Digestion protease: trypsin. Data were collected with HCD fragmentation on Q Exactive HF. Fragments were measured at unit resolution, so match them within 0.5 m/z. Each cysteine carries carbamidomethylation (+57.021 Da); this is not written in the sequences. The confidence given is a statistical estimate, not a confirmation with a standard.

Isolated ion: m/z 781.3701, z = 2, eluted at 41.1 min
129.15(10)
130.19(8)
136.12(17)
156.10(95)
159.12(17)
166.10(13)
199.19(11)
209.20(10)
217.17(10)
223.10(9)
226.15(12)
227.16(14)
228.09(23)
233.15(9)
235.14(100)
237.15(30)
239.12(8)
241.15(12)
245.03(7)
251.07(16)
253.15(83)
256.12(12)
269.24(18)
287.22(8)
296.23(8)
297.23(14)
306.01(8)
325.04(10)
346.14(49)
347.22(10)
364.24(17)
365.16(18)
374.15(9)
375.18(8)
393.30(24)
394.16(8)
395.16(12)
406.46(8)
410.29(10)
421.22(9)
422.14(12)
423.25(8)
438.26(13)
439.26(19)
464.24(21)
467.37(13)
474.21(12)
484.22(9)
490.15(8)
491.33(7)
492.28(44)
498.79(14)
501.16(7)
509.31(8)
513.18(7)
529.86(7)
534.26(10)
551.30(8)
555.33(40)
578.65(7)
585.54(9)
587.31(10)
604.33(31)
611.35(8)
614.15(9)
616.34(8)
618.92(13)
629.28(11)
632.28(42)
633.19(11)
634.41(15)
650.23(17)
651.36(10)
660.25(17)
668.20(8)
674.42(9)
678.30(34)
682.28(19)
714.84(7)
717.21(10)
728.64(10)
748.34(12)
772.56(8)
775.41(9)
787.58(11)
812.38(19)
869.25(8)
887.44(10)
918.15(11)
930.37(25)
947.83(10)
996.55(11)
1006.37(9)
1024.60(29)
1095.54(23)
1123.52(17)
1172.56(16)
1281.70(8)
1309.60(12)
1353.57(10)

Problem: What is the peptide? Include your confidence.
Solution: YSIMHPGTHVWPH
Certainty: 0.99

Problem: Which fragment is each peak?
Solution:
156.10 y1
253.15 y2
439.26 y3
930.37 y8
534.26 y9^2
251.07 b2
364.24 b3
632.28 b5
887.44 b8
1024.60 b9
1123.52 b10
1309.60 b11
235.14 y2-H2O
421.22 y3-H2O
233.15 b2-H2O
346.14 b3-H2O
223.10 a2
604.33 a5
1095.54 a10
1281.70 a11
772.56 precursor-H2O^2
159.12 immonium W
633.19 b5+i

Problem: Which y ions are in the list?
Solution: y1, y2, y3, y8 and y9.

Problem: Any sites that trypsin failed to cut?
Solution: No site was missed.